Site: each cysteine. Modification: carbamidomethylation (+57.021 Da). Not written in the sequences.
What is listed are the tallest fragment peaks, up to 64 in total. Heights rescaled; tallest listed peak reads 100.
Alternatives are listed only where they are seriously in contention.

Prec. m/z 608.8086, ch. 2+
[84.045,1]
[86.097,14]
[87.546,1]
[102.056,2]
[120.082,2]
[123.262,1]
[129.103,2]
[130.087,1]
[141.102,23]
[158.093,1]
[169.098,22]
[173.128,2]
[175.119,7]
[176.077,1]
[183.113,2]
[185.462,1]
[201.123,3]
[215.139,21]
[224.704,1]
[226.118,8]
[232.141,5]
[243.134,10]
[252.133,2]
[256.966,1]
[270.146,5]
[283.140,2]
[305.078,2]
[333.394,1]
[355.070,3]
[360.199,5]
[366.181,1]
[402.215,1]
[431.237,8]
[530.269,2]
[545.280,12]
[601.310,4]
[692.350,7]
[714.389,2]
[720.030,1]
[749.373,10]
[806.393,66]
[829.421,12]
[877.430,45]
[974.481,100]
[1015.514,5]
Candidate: LEPAGGFNAQGR [0.99]
Mods: none | Calculated monoisotopic mass: 1215.5996 Da | Error: +2.5 ppm | Backbone bonds with an ion: 10 of 11 | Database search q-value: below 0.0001 | Observed mass: 1215.603 Da
Peak identities:
- 84.045: E-H2O immonium
- 86.097: L/I immonium
- 102.056: E immonium
- 120.082: F immonium
- 141.102: int. PA-CO
- 158.093: y1-NH3
- 169.098: int. PA
- 175.119: y1
- 215.139: a2
- 226.118: int. PAG
- 232.141: y2
- 243.134: b2
- 283.140: int. PAGG
- 360.199: y3
- 431.237: y4
- 545.280: y5
- 692.350: y6
- 749.373: y7
- 806.393: y8
- 877.430: y9
- 974.481: y10

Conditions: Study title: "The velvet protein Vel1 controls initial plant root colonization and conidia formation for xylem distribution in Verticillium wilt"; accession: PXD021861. This sample is of Verticillium dahliae JR2 origin. Sample conditions: strain: JR2; material: mycelium; medium: potato dextrose medium; time: 72 h growth; extract: GFP-Trap affinity pull-down. Protease: trypsin. The experiment used Q Exactive HF as its mass spectrometer. Fragment m/z values are singly charged equivalents where a charge could be assigned, and as recorded otherwise.